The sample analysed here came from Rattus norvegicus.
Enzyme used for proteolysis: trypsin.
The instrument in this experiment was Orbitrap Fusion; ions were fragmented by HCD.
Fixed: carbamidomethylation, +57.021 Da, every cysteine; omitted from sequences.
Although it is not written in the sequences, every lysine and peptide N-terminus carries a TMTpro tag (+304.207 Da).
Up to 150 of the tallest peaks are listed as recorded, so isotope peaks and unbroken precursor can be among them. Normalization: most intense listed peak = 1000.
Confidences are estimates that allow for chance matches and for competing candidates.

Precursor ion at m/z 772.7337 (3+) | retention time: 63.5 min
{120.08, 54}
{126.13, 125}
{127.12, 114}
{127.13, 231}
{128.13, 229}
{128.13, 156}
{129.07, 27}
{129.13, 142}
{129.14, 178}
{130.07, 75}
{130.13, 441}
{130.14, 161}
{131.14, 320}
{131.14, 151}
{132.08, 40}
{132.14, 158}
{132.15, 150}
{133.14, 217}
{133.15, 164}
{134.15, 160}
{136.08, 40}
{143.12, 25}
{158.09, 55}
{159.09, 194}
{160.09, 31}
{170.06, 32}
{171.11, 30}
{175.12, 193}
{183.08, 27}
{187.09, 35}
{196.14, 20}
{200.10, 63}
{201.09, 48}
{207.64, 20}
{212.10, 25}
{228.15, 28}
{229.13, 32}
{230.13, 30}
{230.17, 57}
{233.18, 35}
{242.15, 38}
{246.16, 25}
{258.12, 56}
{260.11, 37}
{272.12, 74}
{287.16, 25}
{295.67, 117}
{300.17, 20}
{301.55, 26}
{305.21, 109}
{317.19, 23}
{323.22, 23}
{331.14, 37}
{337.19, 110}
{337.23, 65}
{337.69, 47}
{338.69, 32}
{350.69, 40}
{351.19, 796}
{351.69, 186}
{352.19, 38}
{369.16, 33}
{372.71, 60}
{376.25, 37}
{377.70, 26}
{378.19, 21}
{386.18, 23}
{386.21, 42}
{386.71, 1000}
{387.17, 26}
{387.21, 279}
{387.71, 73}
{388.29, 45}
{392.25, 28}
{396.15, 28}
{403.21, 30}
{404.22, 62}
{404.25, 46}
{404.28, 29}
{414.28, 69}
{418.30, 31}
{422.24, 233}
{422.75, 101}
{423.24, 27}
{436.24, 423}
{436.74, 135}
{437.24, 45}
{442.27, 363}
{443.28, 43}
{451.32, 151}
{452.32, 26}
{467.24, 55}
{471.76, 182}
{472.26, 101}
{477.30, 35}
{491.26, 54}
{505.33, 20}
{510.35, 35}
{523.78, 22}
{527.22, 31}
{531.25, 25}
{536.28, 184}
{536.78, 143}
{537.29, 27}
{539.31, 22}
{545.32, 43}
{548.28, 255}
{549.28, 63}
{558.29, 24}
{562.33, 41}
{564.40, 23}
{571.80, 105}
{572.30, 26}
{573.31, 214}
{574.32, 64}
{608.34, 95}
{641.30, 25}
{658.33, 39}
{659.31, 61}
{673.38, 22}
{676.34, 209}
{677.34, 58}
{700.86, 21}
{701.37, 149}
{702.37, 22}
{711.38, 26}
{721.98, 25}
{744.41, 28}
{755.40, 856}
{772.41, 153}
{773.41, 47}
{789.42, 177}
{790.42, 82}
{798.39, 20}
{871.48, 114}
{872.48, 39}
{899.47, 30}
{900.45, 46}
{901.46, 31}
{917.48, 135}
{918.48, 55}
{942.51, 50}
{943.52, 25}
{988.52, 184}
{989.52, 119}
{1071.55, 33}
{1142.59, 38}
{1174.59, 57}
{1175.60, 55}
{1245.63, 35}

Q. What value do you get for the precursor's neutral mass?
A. 2315.179 Da, where the mass equals 3 times (m/z − 1.00728).

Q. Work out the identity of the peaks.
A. 175.12 = y1, 246.16 = y2, 317.19 = y3, 404.22 = y4, 491.26 = y5, 548.28 = y6, 676.34 = y7, 789.42 = y8, 917.48 = y9, 988.52 = y10, 1174.59 = y11, 1245.63 = y12, 442.27 = b1, 573.31 = b2, 287.16 = b2^2, 701.37 = b3, 351.19 = b3^2, 386.71 = b4^2, 871.48 = b5, 436.24 = b5^2, 942.51 = b6, 471.76 = b6^2, 1071.55 = b7, 536.28 = b7^2, 1142.59 = b8, 571.80 = b8^2, 158.09 = y1-NH3, 229.13 = y2-NH3, 300.17 = y3-NH3, 531.25 = y6-NH3, 658.33 = y7-H2O, 659.31 = y7-NH3, 386.21 = y8-H2O^2, 899.47 = y9-H2O, 900.45 = y9-NH3, 377.70 = b4-H2O^2, 378.19 = b4-NH3^2, 414.28 = a1, 545.32 = a2, 673.38 = a3, 143.12 = AV-CO internal, 171.11 = AV internal, 183.08 = AE-H2O internal, 200.10 = QA internal, 201.09 = AE internal, 230.13 = AW-CO internal, 242.15 = QL internal, 258.12 = AW internal, 260.11 = MQ internal, 272.12 = AEA internal, 331.14 = MQA internal, 369.16 = EAW-H2O internal, 386.18 = WAQ internal, 387.17 = EAW internal, 159.09 = imm W, 305.21 = cleaved tag, 126.13 = tag reporter, 127.12 = tag reporter, 127.13 = tag reporter, 128.13 = tag reporter, 128.13 = tag reporter, 129.13 = tag reporter, 129.14 = tag reporter, 130.13 = tag reporter, 130.14 = tag reporter, 131.14 = tag reporter, 131.14 = tag reporter, 132.14 = tag reporter, 132.15 = tag reporter, 133.14 = tag reporter, 133.15 = tag reporter, 134.15 = tag reporter, 160.09 = imm W isotope, 351.69 = b3^2 isotope, 352.19 = b3^2 2nd isotope, 387.21 = b4^2 isotope, 387.71 = b4^2 2nd isotope, 436.74 = b5^2 isotope, 437.24 = b5^2 2nd isotope, 443.28 = b1 isotope, 472.26 = b6^2 isotope, 536.78 = b7^2 isotope, 537.29 = b7^2 2nd isotope, 549.28 = y6 isotope, 572.30 = b8^2 isotope, 574.32 = b2 isotope, 677.34 = y7 isotope, 702.37 = b3 isotope, 790.42 = y8 isotope, 872.48 = b5 isotope, 901.46 = y9-NH3 isotope, 918.48 = y9 isotope, 943.52 = b6 isotope, 989.52 = y10 isotope, 1175.60 = y11 isotope

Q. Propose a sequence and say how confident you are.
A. HMQAVAEAWAQLQGSSAAR
Confidence in the match: 99%

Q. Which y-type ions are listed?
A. y1, y2, y3, y4, y5, y6, y7, y8, y9, y10, y11 and y12.

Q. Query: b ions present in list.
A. b1, b2, b3, b4, b5, b6, b7 and b8.